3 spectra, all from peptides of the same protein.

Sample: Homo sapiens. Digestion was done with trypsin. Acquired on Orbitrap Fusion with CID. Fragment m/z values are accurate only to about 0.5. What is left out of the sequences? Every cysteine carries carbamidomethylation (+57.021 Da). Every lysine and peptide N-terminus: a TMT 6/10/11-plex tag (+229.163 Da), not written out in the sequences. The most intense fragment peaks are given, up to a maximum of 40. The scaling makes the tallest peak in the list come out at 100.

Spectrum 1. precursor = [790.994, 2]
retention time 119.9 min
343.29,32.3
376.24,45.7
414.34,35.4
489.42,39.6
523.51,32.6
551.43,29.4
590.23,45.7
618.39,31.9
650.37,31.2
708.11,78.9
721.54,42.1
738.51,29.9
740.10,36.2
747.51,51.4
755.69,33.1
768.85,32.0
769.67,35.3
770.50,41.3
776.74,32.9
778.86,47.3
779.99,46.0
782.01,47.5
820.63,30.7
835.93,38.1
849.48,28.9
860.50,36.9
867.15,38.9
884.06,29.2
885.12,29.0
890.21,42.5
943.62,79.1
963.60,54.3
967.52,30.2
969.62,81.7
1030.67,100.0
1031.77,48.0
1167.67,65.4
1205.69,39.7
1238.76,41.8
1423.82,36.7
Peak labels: 376.24 -> y1 +K, 489.42 -> y2 +L, 618.39 -> y3 +E, 747.51 -> y4 +E, 860.50 -> y5 +L, 1030.67 -> y7 +GL, 1167.67 -> y8 +H, 1238.76 -> y9 +A, 343.29 -> b1 +L, 414.34 -> b2 +A, 551.43 -> b3 +H, 721.54 -> b5 +GL, 963.60 -> b7 +LE, 1205.69 -> b9 +EL, 523.51 -> a3, 782.01 -> prec-H2O++, 1031.77 -> y7 iso1
Proposed peptide: LAHGLLEELK
Conf.: 0.99
Other contenders: none

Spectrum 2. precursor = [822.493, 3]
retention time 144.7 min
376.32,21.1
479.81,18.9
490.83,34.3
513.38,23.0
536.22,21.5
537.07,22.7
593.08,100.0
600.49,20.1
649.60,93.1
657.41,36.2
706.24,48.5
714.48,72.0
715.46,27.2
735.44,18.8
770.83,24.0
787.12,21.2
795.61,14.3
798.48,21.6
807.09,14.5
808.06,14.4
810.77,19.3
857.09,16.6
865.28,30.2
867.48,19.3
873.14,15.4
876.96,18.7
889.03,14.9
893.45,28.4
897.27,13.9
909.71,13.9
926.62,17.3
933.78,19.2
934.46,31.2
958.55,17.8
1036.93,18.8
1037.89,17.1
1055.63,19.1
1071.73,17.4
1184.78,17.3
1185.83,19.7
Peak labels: 376.32 -> y1 +K, 513.38 -> y2 +H, 600.49 -> y3 +S, 657.41 -> y4 +G, 714.48 -> y5 +G, 926.62 -> y7 +VL, 1055.63 -> y8 +E, 798.48 -> b5, 958.55 -> b6 +C, 1071.73 -> b7 +L, 1184.78 -> b8 +L, 593.08 -> b8++, 649.60 -> b9++ +L, 706.24 -> b10++ +L, 770.83 -> b11++ +E, 933.78 -> b15++, 715.46 -> y5 iso1
Proposed peptide: LVEVQCLLLLEVLGGSHK
Conf.: 0.99
Other contenders: none

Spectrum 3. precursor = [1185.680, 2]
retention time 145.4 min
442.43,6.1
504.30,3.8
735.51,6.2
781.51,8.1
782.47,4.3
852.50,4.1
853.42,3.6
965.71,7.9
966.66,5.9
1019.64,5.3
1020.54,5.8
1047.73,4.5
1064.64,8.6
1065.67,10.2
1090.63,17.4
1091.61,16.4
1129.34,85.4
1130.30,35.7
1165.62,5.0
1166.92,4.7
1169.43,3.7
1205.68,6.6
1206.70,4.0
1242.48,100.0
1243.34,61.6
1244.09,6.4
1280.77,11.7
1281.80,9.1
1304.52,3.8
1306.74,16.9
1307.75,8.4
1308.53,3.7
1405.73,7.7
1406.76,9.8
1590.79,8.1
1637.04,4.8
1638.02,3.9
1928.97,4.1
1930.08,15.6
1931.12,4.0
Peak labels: 504.30 -> y3 +AGK, 1019.64 -> y8, 1090.63 -> y9 +A, 1205.68 -> y10 +D, 1306.74 -> y11 +T, 1405.73 -> y12 +V, 1928.97 -> y17, 442.43 -> b2 +VL, 781.51 -> b5 +PLE, 852.50 -> b6 +A, 965.71 -> b7 +L, 1064.64 -> b8 +V, 1280.77 -> b10 +TD, 1637.04 -> b14, 1047.73 -> b8-NH3, 782.47 -> b5 iso1, 966.66 -> b7 iso1, 1206.70 -> y10 iso1, 1281.80 -> b10 iso1, 1307.75 -> y11 iso1, 1638.02 -> b14 iso1
Proposed peptide: VLPLEALVTDAGEVTEAGK
Conf.: 0.99
Other contenders: none

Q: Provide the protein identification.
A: Stalled ribosome sensor GCN1 (GCN1, Q92616).